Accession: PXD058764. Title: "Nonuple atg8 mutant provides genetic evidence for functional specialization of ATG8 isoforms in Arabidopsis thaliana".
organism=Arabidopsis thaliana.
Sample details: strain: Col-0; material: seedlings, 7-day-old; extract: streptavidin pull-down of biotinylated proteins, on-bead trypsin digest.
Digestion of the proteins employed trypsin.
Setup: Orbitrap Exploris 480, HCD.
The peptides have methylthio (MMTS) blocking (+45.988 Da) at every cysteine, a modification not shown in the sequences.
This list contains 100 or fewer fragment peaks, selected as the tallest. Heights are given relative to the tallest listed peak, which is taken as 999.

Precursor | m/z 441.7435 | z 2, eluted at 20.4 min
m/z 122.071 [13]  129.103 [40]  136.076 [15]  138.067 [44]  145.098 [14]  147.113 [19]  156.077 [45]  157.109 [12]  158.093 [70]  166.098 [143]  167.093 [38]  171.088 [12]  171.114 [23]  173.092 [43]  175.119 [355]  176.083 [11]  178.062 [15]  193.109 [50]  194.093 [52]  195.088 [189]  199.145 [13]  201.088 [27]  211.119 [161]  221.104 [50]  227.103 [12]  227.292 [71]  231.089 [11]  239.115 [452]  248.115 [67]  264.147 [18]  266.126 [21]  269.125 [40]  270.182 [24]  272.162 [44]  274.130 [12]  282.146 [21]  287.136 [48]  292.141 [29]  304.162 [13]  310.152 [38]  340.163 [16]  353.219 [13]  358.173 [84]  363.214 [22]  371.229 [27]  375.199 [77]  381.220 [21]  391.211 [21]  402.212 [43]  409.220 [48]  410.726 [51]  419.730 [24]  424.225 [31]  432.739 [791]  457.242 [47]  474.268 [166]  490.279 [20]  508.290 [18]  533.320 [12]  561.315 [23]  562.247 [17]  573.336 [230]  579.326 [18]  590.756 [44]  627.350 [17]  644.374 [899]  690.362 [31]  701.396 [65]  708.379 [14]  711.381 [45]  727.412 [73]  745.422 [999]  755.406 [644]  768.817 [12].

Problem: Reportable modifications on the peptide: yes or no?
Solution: The answer is no.

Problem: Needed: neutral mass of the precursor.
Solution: 881.472 Da, found by subtracting 1.00728 from the m/z and multiplying the difference by 2.

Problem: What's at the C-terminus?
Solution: R = arginine.

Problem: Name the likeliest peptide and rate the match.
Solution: HTAVVAER
How sure: 0.99

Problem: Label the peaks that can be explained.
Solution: 145.098 is int(TA-CO) | 157.109 is y1-H2O | 158.093 is y1-NH3 | 171.114 is int(AV) | 173.092 is int(TA) | 175.119 is y1 | 199.145 is int(VV) | 201.088 is int(AE) | 211.119 is a2 | 221.104 is b2-H2O | 239.115 is b2 | 270.182 is int(AVV) | 272.162 is int(TAV) | 287.136 is y2-NH3 | 292.141 is b3-H2O | 304.162 is y2 | 310.152 is b3 | 358.173 is y3-NH3 | 371.229 is int(TAVV) | 375.199 is y3 | 391.211 is b4-H2O | 409.220 is b4 | 432.739 is precursor-H2O++ | 457.242 is y4-NH3 | 474.268 is y4 | 490.279 is b5-H2O | 508.290 is b5 | 561.315 is b6-H2O | 573.336 is y5 | 579.326 is b6 | 627.350 is y6-NH3 | 644.374 is y6 | 690.362 is b7-H2O | 727.412 is y7-H2O | 745.422 is y7

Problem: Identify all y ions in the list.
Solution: y1, y2, y3, y4, y5, y6 and y7.

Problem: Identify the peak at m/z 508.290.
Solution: The annotation at m/z 508.290 is b5, which stands for the first 5 residues (HTAVV), charge 1+.

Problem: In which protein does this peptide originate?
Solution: Glutamate--tRNA ligase, cytoplasmic (At5g26710, O82462), residues 523 to 530 (not unique: other genes encoding it, 3).